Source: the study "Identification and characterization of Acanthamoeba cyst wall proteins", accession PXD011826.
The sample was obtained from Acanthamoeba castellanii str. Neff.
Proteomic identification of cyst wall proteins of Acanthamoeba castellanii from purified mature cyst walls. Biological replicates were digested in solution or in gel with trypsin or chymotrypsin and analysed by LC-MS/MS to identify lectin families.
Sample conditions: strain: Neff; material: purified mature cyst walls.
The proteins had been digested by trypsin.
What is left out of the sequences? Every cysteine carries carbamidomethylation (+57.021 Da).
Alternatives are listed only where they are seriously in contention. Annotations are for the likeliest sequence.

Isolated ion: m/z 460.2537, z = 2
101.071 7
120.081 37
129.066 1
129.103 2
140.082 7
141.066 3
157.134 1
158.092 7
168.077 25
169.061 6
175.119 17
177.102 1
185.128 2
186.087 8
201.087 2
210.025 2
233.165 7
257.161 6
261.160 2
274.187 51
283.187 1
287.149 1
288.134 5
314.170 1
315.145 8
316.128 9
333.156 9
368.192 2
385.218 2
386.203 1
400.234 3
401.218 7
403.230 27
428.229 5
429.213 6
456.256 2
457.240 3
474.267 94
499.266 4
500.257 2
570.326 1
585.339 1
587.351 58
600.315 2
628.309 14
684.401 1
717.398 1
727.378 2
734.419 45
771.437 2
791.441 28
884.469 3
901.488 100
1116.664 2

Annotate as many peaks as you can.
a1	101.071
immonium F	120.081
internal LA-CO	157.134
a2	158.092
b2-H2O	168.077
b2-NH3	169.061
y1	175.119
internal LA	185.128
b2	186.087
internal AE	201.087
internal FL-CO	233.165
y2-NH3	257.161
internal FL	261.160
y2	274.187
internal LAE	314.170
b3-H2O	315.145
b3-NH3	316.128
b3	333.156
y3-H2O	385.218
y3-NH3	386.203
y3	403.230
b4-H2O	428.229
b4-NH3	429.213
y4-H2O	456.256
y4-NH3	457.240
y4	474.267
b5-H2O	499.266
y5-NH3	570.326
y5	587.351
b6-H2O	628.309
y6-NH3	717.398
b7-H2O	727.378
y6	734.419
y7	791.441

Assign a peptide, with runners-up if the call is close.
QGFLAEVR
Certainty: 99%

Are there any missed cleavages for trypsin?
Zero missed sites.